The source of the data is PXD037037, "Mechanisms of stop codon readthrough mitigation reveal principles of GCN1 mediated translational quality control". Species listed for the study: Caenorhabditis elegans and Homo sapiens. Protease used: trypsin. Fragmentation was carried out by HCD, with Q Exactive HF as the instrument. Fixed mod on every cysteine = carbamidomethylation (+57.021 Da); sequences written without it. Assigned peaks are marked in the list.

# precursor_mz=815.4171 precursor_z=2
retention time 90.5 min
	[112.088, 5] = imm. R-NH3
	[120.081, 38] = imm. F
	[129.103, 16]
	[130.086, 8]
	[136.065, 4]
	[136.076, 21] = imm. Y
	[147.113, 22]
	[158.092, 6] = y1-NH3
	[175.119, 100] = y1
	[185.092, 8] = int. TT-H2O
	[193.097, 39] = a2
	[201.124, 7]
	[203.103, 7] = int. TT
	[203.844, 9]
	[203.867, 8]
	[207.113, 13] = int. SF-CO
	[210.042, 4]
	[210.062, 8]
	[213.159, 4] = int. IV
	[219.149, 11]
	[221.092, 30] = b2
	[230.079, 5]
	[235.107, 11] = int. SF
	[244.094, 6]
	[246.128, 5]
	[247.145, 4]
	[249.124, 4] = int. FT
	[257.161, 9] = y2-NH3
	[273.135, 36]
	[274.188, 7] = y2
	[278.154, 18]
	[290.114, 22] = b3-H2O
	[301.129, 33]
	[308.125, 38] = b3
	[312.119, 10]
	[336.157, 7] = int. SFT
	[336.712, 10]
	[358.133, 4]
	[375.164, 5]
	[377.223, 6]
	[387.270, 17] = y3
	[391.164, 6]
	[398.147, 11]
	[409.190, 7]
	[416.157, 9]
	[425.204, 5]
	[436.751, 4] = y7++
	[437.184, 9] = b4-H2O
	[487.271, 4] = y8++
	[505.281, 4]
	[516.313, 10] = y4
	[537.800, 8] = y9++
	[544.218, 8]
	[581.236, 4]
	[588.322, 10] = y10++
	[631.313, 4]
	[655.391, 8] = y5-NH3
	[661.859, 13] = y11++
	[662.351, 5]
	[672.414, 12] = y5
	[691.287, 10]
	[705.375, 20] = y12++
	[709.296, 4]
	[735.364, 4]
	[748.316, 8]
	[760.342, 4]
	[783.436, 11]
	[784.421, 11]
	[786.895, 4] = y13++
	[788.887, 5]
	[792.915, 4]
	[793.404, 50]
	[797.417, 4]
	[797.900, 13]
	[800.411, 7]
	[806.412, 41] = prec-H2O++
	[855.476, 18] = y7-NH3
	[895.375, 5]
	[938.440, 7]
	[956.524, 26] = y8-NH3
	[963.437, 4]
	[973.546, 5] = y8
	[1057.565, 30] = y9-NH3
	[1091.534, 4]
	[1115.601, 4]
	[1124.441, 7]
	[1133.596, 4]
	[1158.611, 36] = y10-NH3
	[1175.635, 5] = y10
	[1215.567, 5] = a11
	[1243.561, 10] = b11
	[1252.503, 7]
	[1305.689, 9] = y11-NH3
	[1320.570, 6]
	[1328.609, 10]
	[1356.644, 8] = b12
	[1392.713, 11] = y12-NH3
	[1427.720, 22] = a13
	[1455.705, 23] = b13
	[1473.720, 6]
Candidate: GYSFTTTAEREIVR [99%]
Mods: none
Chemical formula: C71H112N20O24
Matched intensity: 60%
Bond coverage: 12 of 13
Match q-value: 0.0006
Precursor neutral mass: 1628.820 Da
Order not fixed by the main ion series: A8-E9
Probably mixed in: HYDQFGFNDQVMK (2+), giving y1 147.113, y2 278.154, b2 301.129, y3 377.223, b3 416.157, y4 505.281, b4 544.218, b5 691.287, b7 895.375, y8 938.440, b9 1124.441, b10 1252.503